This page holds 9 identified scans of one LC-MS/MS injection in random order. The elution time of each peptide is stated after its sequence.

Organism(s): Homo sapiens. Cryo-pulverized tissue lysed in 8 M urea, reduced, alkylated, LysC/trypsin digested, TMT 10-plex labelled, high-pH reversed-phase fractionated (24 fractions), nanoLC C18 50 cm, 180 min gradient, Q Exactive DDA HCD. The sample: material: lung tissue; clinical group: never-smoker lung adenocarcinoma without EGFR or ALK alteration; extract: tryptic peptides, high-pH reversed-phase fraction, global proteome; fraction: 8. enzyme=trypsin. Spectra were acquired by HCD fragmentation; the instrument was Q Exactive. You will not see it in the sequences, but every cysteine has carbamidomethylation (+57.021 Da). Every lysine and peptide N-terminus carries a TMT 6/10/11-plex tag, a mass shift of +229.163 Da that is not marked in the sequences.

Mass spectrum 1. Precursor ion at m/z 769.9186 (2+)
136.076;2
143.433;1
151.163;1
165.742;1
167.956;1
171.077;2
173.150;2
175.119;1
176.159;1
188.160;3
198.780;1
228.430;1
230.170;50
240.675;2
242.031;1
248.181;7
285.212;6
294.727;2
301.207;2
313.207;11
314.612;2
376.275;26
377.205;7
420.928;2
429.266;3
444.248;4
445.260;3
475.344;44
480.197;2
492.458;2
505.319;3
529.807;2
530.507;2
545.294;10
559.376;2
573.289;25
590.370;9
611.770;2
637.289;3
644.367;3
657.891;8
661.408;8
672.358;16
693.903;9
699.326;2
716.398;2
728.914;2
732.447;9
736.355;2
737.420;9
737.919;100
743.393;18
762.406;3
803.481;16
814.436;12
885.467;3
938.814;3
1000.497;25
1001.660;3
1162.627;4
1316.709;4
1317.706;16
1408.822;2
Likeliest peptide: M(+15.99)MEVAAADVK
Conf.: 99%
Ion assignments: 737.919 p-CH4SO(2+), 230.170 intact tag, 475.344 y2, 376.275 y1, 573.289 b3-CH4SO, 1000.497 b8-CH4SO, 743.393 b5-CH4SO, 803.481 y6, 672.358 b4-CH4SO, 814.436 b6-CH4SO, 590.370 y3, 732.447 y5, 661.408 y4, 377.205 b1, 1162.627 y9, 444.248 b2-CH4SO, 637.289 b3, 885.467 b7-CH4SO, 736.355 b4
RT (min): 124.0

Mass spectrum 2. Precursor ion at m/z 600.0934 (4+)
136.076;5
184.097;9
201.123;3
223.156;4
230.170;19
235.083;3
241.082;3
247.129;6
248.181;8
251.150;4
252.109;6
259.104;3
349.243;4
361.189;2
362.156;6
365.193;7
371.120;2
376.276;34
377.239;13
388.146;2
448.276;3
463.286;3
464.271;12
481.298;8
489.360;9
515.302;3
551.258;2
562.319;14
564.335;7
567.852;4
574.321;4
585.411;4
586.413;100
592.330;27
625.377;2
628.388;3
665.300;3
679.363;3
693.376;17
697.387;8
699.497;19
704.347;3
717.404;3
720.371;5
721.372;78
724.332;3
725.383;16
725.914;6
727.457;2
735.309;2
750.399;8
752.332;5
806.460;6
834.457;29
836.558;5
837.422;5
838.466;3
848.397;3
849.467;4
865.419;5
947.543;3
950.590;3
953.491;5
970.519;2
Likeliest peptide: FSQELLSNGELNHLPLK
Conf.: 99%
Ion assignments: 586.413 y3, 721.372 b4, 376.276 y1, 834.457 b5, 592.330 b3, 230.170 intact tag, 699.497 y4, 693.376 a4, 377.239 b1, 464.271 b2, 489.360 y2, 365.193 int LNH, 564.335 a3, 252.109 int NH, 725.914 y11(2+), 806.460 a5, 836.558 y5, 349.243 a1, 223.156 int HL-CO, 251.150 int HL, 574.321 b3-H2O, 259.104 int SNG, 704.347 b4-NH3, 201.123 int LS, 717.404 y11-NH3(2+), 947.543 b6, 625.377 y9(2+), 388.146 int SNGE
RT (min): 159.9

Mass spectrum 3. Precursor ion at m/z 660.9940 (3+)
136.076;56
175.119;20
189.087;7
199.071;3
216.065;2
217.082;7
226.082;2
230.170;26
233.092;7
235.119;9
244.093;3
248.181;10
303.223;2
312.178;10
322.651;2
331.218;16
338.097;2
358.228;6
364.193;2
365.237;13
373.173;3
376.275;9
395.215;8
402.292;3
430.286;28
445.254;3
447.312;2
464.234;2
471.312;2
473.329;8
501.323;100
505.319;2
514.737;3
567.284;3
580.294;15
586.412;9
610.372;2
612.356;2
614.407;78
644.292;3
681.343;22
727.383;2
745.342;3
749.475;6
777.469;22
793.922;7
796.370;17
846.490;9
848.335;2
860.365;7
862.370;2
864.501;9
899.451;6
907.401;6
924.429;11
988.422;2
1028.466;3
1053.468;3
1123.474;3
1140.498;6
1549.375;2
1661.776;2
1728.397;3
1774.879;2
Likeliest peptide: TVAIYSEQDTGQM(+15.99)HR
Conf.: 99%
Ion assignments: 501.323 b3, 614.407 b4, 136.076 Y immonium, 430.286 b2, 230.170 intact tag, 777.469 b5, 681.343 y6-CH4SO, 175.119 y1, 796.370 y7-CH4SO, 331.218 b1, 580.294 y5-CH4SO, 924.429 y8-CH4SO, 312.178 y2, 864.501 b6, 846.490 b6-H2O, 586.412 a4, 473.329 a3, 395.215 y3-CH4SO, 217.082 int SE, 860.365 y7, 189.087 int SE-CO, 1140.498 y10-CH4SO, 749.475 a5, 244.093 int QD, 402.292 a2, 644.292 y5, 745.342 y6, 373.173 y6(2+), 199.071 int SE-H2O, 1053.468 y9-CH4SO, 322.651 y5(2+), 988.422 y8, 303.223 a1
RT (min): 101.1

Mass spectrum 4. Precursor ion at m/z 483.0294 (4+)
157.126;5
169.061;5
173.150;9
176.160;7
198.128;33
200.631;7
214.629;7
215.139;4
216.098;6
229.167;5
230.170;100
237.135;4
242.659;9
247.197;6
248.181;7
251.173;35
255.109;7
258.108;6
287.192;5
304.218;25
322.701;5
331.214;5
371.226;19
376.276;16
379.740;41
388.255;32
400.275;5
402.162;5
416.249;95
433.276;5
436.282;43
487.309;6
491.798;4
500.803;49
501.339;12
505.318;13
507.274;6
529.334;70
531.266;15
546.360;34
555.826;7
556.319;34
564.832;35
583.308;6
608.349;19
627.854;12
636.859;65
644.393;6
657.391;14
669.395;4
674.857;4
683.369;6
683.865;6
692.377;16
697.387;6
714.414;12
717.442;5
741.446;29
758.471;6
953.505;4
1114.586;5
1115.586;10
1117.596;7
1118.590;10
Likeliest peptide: WLQGSQELPREK
Conf.: 99%
Ion assignments: 230.170 intact tag, 416.249 b1, 529.334 b2, 636.859 y9(2+), 500.803 y6(2+), 436.282 y5(2+), 379.740 y4(2+), 564.832 y7(2+), 556.319 y7-NH3(2+), 388.255 a1, 741.446 y4-NH3, 371.226 y4-NH3(2+), 608.349 y8(2+), 692.377 y10-NH3(2+), 376.276 y1, 657.391 b3, 505.318 y2, 714.414 b4, 501.339 a2, 627.854 y9-H2O(2+), 555.826 y7-H2O(2+), 697.387 b4-NH3, 758.471 y4, 487.309 y2-H2O, 258.108 int QE, 644.393 y3-NH3, 216.098 int SQ, 402.162 int GSQE, 322.701 y3-NH3(2+), 331.214 y3(2+), 491.798 y6-H2O(2+)
RT (min): 129.8

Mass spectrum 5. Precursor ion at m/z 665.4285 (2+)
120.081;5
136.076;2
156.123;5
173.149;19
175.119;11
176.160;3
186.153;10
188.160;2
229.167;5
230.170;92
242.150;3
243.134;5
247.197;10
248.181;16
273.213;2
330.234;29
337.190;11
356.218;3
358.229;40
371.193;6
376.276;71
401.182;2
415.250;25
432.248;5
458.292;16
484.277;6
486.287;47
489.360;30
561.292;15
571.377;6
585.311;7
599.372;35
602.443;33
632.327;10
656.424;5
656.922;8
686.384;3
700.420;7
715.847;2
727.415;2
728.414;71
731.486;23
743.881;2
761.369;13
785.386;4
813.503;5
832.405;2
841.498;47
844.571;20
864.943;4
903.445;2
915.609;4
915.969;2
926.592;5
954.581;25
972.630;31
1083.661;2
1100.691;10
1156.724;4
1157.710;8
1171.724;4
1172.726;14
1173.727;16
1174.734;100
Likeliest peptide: QGALELIK
Conf.: 99%
Ion assignments: 230.170 intact tag, 728.414 b5, 376.276 y1, 841.498 b6, 486.287 b3, 358.229 b1, 599.372 b4, 602.443 y3, 972.630 y7, 489.360 y2, 330.234 a1, 954.581 b7, 415.250 b2, 731.486 y4, 844.571 y5, 458.292 a3, 656.922 p-H2O(2+) iso1, 700.420 a5, 371.193 int GALE, 571.377 a4, 656.424 p-H2O(2+), 243.134 int LE, 813.503 a6, 926.592 a7, 915.609 y6, 356.218 int LEL, 242.150 int GAL
RT (min): 145.7

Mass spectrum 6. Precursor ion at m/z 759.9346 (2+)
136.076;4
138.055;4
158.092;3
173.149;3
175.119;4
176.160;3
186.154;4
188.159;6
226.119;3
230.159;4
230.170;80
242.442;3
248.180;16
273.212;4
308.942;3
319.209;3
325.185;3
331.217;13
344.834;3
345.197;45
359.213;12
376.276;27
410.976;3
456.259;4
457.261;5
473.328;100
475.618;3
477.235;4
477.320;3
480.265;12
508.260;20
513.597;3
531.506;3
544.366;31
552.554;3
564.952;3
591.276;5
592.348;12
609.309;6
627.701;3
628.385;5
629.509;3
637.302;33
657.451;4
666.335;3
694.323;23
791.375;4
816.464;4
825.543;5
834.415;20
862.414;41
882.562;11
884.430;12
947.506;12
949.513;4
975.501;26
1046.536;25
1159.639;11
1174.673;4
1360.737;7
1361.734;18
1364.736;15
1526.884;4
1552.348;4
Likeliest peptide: DYEGPAIAPK
Conf.: 99%
Ion assignments: 473.328 y2, 230.170 intact tag, 345.197 b1, 862.414 b6, 637.302 b3, 544.366 y3, 376.276 y1, 975.501 b7, 1046.536 b8, 694.323 b4, 508.260 b2, 834.415 a6, 480.265 a2, 947.506 a7, 882.562 y7, 609.309 a3, 825.543 y6, 136.076 Y immonium, 791.375 b5, 1174.673 y9, 657.451 y4, 226.119 int GPA
RT (min): 126.0

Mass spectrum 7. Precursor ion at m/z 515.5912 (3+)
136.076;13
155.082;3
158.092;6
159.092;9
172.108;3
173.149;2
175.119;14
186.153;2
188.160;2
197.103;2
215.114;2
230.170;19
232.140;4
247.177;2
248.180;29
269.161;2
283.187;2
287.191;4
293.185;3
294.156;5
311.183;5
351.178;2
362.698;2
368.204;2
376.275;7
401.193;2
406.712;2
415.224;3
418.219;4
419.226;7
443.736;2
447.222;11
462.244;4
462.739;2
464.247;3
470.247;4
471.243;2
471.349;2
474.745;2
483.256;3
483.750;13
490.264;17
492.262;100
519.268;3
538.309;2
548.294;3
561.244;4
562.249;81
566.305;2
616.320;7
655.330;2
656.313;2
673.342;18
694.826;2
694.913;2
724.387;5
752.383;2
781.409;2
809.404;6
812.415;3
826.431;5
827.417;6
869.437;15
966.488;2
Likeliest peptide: GCDPGRGPTWGR
Conf.: 99%
Ion assignments: 492.262 y9(2+), 562.249 b3, 230.170 intact tag, 673.342 y6, 869.437 y8-NH3, 175.119 y1, 483.750 y9-NH3(2+), 447.222 b2, 159.092 W immonium, 616.320 y5, 419.226 a2, 158.092 y1-NH3, 311.183 int PGR, 287.191 b1, 232.140 y2, 418.219 y3, 812.415 y7-NH3, 519.268 y4, 483.256 y9-H2O(2+), 155.082 int PG, 415.224 y7(2+), 215.114 y2-NH3, 966.488 y9-NH3, 401.193 y3-NH3, 443.736 y8(2+), 655.330 y6-H2O, 566.305 int PGRGPT, 406.712 y7-NH3(2+), 368.204 int PGRG, 656.313 y6-NH3
RT (min): 91.5

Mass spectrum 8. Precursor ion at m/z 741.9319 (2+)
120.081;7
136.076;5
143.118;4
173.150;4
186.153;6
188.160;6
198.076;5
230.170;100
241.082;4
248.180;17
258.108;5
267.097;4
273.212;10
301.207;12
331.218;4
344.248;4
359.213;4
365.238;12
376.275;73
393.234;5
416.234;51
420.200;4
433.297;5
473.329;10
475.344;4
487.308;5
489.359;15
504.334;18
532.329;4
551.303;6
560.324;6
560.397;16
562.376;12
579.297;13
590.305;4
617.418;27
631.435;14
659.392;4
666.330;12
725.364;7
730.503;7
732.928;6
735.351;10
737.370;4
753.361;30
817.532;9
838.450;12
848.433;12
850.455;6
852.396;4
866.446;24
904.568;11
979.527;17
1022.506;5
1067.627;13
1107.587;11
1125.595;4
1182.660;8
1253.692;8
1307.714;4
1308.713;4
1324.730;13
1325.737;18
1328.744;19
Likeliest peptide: ADYSSILQK
Conf.: 99%
Ion assignments: 230.170 intact tag, 376.275 y1, 416.234 b2, 753.361 b5, 617.418 y3, 866.446 b6, 504.334 y2, 979.527 b7, 579.297 b3, 1067.627 y7, 848.433 b6-H2O, 301.207 b1, 666.330 b4, 838.450 a6, 904.568 y6, 1107.587 b8, 273.212 a1, 735.351 b5-H2O, 817.532 y5, 1182.660 y8, 730.503 y4, 725.364 a5, 551.303 a3, 732.928 p-H2O(2+), 487.308 y2-NH3, 136.076 Y immonium
RT (min): 143.9

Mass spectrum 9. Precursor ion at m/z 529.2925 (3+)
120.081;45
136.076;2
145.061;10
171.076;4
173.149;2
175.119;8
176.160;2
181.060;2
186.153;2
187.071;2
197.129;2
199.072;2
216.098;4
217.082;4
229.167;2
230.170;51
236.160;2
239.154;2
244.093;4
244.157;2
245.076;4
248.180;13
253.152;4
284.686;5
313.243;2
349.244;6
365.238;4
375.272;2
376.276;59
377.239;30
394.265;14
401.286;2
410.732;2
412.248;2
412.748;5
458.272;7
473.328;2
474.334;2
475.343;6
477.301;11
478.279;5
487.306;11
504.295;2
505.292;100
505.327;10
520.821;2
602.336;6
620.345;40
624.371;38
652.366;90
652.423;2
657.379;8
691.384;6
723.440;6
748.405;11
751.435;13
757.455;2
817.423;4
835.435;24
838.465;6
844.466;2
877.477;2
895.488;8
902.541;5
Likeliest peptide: FQFVSGADEK
Conf.: 99%
Ion assignments: 505.292 b2, 652.366 b3, 376.276 y1, 230.170 intact tag, 120.081 F immonium, 620.345 y3, 624.371 a3, 377.239 b1, 835.435 y6, 751.435 b4, 487.306 y2-H2O, 748.405 y5, 477.301 a2, 145.061 int SG, 895.488 b6, 602.336 y3-H2O, 838.465 b5, 691.384 y4, 723.440 a4, 349.244 a1, 245.076 int DE, 817.423 y6-H2O, 217.082 int DE-CO, 216.098 int SGA, 244.093 int GAD, 187.071 int AD, 244.157 y2-H2O(2+), 877.477 b6-H2O
RT (min): 145.8